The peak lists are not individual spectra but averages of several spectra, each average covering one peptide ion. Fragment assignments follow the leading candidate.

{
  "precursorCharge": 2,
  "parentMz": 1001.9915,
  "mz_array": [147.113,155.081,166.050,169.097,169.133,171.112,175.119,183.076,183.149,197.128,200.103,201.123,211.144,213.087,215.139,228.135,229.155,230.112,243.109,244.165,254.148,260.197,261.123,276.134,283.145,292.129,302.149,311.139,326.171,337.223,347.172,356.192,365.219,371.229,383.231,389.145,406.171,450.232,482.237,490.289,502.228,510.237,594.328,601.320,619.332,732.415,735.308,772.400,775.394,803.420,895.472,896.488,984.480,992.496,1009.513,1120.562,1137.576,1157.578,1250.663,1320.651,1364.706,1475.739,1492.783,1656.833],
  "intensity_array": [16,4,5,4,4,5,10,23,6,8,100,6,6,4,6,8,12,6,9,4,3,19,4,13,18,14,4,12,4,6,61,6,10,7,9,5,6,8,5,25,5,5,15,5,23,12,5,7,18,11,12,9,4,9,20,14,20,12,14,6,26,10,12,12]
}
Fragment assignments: 147.11 -> y1 +K, 260.20 -> y2 +L, 490.29 -> y4 +TE, 619.33 -> y5 +E, 732.42 -> y6 +L, 895.47 -> y7 +Y, 1009.51 -> y8 +N, 1137.58 -> y9 +Q, 1250.66 -> y10 +L, 1656.83 -> y13 +YQN(deam), 200.10 -> b2 +AQ, 347.17 -> b3 +F, 510.24 -> b4 +Y, 371.23 -> y3-H2O, 601.32 -> y5-H2O, 992.50 -> y8-NH3, 1120.56 -> y9-NH3, 1475.74 -> y12-H2O, 183.08 -> b2-NH3, 735.31 -> b6-H2O, 482.24 -> a4, 243.11 -> int(QN), 276.13 -> int(QF), 283.15 -> int(FY-CO), 292.13 -> int(YQ), 311.14 -> int(FY), 356.19 -> int(LQN), 406.17 -> int(QNY), 896.49 -> y7 M+1
Proposed sequence: AQFYQN(deam)LQNYLETELK
Posterior probability: 0.85
Lower-ranked matches: AQFYQ(deam)NLQNYLETELK 0.15
Mods: deamidation on N6; Backbone bonds with an ion: 12 of 15; Protein match: Exodeoxyribonuclease III (xthA, P09030); Order not shown by the fragments: A1-Q2, Q5-N6, T13-E14

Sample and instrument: Sample: Escherichia coli. Fragment ions were generated by HCD.